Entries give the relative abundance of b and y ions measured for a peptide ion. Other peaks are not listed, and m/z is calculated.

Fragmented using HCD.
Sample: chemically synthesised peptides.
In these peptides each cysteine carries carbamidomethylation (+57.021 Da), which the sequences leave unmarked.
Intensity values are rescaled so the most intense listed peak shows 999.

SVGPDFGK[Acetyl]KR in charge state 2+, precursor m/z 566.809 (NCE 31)
1. 175.119: 40 y1
2. 187.108: 80 b2
3. 244.129: 30 b3
4. 303.214: 20 y2
5. 339.208: 70 y5²⁺
6. 396.722: 40 y6²⁺
7. 445.248: 260 y7²⁺
8. 473.319: 20 y3
9. 473.759: 999 y8²⁺
10. 523.293: 50 y9²⁺
11. 530.341: 140 y4
12. 677.409: 160 y5
13. 792.436: 100 y6
14. 889.489: 80 y7
15. 946.510: 320 y8

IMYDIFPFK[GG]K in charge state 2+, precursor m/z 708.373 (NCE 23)
1. 147.113: 120 y1
2. 245.132: 529 b2
3. 389.251: 40 y2
4. 408.195: 120 b3
5. 447.266: 20 y6²⁺
6. 523.222: 400 b4
7. 536.319: 30 y3
8. 586.311: 549 y8²⁺
9. 633.372: 999 y4
10. 636.306: 320 b5
11. 651.831: 200 y9²⁺
12. 780.440: 989 y5
13. 783.375: 260 b6
14. 893.524: 210 y6
15. 1008.551: 340 y7
16. 1171.615: 909 y8
17. 1269.634: 100 b9
18. 1302.655: 70 y9

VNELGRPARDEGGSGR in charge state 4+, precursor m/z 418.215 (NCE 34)
1. 175.119: 50 y1
2. 214.119: 20 b2
3. 334.497: 10 y10³⁺
4. 376.194: 20 y4
5. 405.538: 110 y12³⁺
6. 433.215: 80 y5
7. 443.232: 200 y13³⁺
8. 480.239: 50 b14³⁺
9. 486.247: 270 y14³⁺
10. 501.242: 220 y10²⁺
11. 524.261: 999 y15³⁺
12. 562.258: 60 y6
13. 607.803: 10 y12²⁺
14. 677.285: 30 y7

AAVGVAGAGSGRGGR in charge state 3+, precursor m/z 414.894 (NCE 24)
1. 143.081: 80 b2
2. 242.150: 40 b3
3. 299.171: 60 b4
4. 323.673: 10 y7²⁺
5. 359.191: 20 y8²⁺
6. 387.702: 200 y9²⁺
7. 398.240: 30 b5
8. 423.220: 480 y10²⁺
9. 472.755: 160 y11²⁺
10. 501.265: 999 y12²⁺
11. 550.800: 350 y13²⁺
12. 586.318: 30 y14²⁺

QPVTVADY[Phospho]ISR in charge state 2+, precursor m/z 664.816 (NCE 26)
1. 175.119: 50 y1
2. 226.119: 20 b2
3. 262.151: 40 y2
4. 325.187: 40 b3
5. 375.235: 20 y3
6. 402.668: 20 y6²⁺
7. 452.202: 30 y7²⁺
8. 502.726: 80 y8²⁺
9. 552.260: 30 y9²⁺
10. 600.787: 40 y10²⁺
11. 618.265: 80 y4
12. 733.292: 190 y5
13. 804.329: 999 y6
14. 903.397: 230 y7
15. 1004.445: 190 y8
16. 1103.513: 90 y9

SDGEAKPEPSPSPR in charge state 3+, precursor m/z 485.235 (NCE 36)
1. 175.119: 50 y1
2. 203.066: 290 b2
3. 228.632: 110 y4²⁺
4. 260.088: 70 b3
5. 272.172: 80 y2
6. 320.674: 60 y6²⁺
7. 359.204: 80 y3
8. 389.130: 30 b4
9. 433.722: 50 y8²⁺
10. 456.257: 659 y4
11. 497.769: 50 y9²⁺
12. 533.288: 10 y10²⁺
13. 543.289: 160 y5
14. 626.320: 70 y12²⁺
15. 640.341: 569 y6
16. 769.384: 50 y7
17. 814.358: 70 b8
18. 866.437: 999 y8
19. 994.532: 30 y9

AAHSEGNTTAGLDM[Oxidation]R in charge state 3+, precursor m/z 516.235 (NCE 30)
1. 143.081: 20 b2
2. 175.119: 20 y1
3. 275.636: 60 y4²⁺
4. 280.140: 110 b3
5. 304.147: 60 y5²⁺
6. 322.154: 300 y2
7. 334.143: 40 b7²⁺
8. 339.666: 90 y6²⁺
9. 367.172: 40 b4
10. 384.667: 90 b8²⁺
11. 435.191: 20 b9²⁺
12. 437.181: 290 y3
13. 496.215: 90 b5
14. 550.265: 150 y4
15. 553.237: 80 b6
16. 607.287: 999 y5
17. 667.279: 300 b7
18. 678.324: 849 y6
19. 768.327: 190 b8
20. 779.372: 130 y7
21. 869.375: 50 b9
22. 880.419: 20 y8
23. 940.412: 20 b10
24. 997.433: 50 b11

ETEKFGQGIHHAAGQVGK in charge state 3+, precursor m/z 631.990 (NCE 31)
1. 147.113: 210 y1
2. 204.134: 629 y2
3. 231.098: 100 b2
4. 303.203: 160 y3
5. 360.140: 20 b3
6. 384.212: 639 y8²⁺
7. 452.741: 280 y9²⁺
8. 488.283: 80 y5
9. 537.794: 70 y11²⁺
10. 559.320: 240 y6
11. 564.278: 120 b10²⁺
12. 630.334: 999 y13²⁺
13. 632.807: 519 b11²⁺
14. 635.304: 100 b5
15. 668.326: 70 b12²⁺
16. 703.868: 949 y14²⁺
17. 732.355: 160 b14²⁺
18. 767.416: 470 y8
19. 767.916: 370 y15²⁺
20. 796.384: 310 b15²⁺
21. 832.437: 250 y16²⁺
22. 845.918: 90 b16²⁺
23. 874.429: 110 b17²⁺
24. 877.405: 40 b8
25. 904.475: 150 y9
26. 990.489: 90 b9
27. 1127.548: 120 b10